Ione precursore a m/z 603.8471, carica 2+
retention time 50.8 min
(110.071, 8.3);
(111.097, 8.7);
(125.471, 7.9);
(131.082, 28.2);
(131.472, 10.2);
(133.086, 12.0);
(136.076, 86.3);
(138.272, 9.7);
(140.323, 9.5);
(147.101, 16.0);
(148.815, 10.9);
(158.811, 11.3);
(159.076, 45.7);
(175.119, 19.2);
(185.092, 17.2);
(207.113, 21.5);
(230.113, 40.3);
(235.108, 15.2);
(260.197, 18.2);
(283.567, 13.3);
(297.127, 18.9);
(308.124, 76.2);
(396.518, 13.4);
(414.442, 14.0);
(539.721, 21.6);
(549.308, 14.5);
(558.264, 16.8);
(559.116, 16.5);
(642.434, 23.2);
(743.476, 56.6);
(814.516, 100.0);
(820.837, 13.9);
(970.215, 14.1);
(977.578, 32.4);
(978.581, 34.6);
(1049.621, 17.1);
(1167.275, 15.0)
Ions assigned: 175.12 (y1 +R) | 642.43 (y6) | 743.48 (y7 +T) | 814.52 (y8 +A) | 977.58 (y9 +Y) | 159.08 (b2 +SA) | 230.11 (b3 +A) | 131.08 (a2) | 207.11 (internal AY-CO) | 235.11 (internal AY) | 136.08 (immonium Y) | 978.58 (y9 13C)
Best candidate: SAAYATGLLLAR
Confidence in the match: confident
Elemental formula: C54H91N15O16 | Theoretical neutral mass: 1205.6768 Da | Intensity explained: 55% | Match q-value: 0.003 | Precursor neutral mass: 1205.680 Da | Specificity: one end was not made by the enzyme | Order not shown by the fragments: S1-A2, G7-A11

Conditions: The sample analysed here came from Verticillium dahliae. The study asks which proteins interact with the NatA N-terminal acetyltransferase complex in the fungal plant pathogen Verticillium dahliae and whether Hsp80 is acetylated by it. Tagged Nat1 (GFP) and Hsp80 (Flag) were immunoprecipitated from mycelia and the pulled-down proteins were identified by LC-MS/MS. Proteins were subjected to digestion with trypsin. Instrument: Q Exactive (fragmentation by HCD).